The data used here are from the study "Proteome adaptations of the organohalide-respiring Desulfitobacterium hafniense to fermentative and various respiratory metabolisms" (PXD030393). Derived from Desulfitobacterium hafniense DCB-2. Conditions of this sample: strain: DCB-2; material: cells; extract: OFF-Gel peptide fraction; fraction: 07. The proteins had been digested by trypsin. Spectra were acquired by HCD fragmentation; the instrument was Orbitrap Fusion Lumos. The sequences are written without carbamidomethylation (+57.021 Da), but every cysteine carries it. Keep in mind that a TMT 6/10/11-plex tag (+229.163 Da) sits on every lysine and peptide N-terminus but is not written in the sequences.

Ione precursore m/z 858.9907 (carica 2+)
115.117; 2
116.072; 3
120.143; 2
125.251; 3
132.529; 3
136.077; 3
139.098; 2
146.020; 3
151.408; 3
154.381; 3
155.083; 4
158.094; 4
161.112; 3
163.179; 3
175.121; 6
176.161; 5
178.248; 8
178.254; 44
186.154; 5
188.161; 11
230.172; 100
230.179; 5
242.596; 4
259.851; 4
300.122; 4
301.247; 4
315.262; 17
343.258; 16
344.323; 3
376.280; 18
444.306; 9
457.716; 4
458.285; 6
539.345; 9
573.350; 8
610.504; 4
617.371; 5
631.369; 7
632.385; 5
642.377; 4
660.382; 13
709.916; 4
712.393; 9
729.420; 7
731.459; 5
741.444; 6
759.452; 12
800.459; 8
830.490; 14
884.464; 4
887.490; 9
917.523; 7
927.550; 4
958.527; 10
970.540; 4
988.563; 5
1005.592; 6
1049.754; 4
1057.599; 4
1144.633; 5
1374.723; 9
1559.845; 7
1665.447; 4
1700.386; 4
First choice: ITESVASAW[Trp->Kynurenin]YK
Conf.: strong, 90%
Molecular formula: C73[13C]8H127N15[15N]2O23
Calculated mass: 1715.9500 Da
Precursor mass error: +9.8 ppm
Intensity explained: 60%
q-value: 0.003
Source protein: Nickel-dependent hydrogenase large subunit (Dhaf_3270, B8G2D8)
Protein positions: 299-309
Precursor neutral mass: 1715.967 Da
Residues whose order the peaks leave open: none
Interpreted peaks:
- tag ion, 230.172
- y1, 376.280
- a1, 315.262
- b1, 343.258
- b6, 830.490
- b4, 660.382
- b5, 759.452
- y6, 958.527
- b2, 444.306
- y2, 539.345
- y3-NH3, 712.393
- y10, 1374.723
- y5, 887.490
- b3, 573.350
- y4, 800.459
- y3, 729.420
- b7, 917.523
- b5-H2O, 741.444
- b8, 988.563
- a4, 632.385
- y8, 1144.633
- a5, 731.459
- y7, 1057.599
- b4-H2O, 642.377
- imm(Y), 136.077